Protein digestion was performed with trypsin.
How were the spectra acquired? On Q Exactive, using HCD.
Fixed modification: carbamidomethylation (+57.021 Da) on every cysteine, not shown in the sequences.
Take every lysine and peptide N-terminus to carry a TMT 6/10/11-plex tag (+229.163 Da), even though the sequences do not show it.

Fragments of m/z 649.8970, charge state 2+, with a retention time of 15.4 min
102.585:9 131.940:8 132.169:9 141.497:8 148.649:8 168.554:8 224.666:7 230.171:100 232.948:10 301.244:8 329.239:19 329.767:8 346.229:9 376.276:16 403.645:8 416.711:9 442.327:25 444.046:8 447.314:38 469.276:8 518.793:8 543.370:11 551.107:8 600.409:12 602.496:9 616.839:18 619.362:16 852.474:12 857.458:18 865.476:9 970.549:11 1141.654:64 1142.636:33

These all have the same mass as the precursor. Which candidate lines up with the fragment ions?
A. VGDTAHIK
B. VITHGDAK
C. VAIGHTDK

B: VITHGDAK.

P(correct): 99%
Ion assignments: 230.17 is whole tag; 301.24 is a1; 329.24 is b1; 376.28 is y1; 442.33 is b2; 447.31 is y2; 543.37 is b3; 619.36 is y4; 852.47 is b6; 857.46 is y6; 970.55 is y7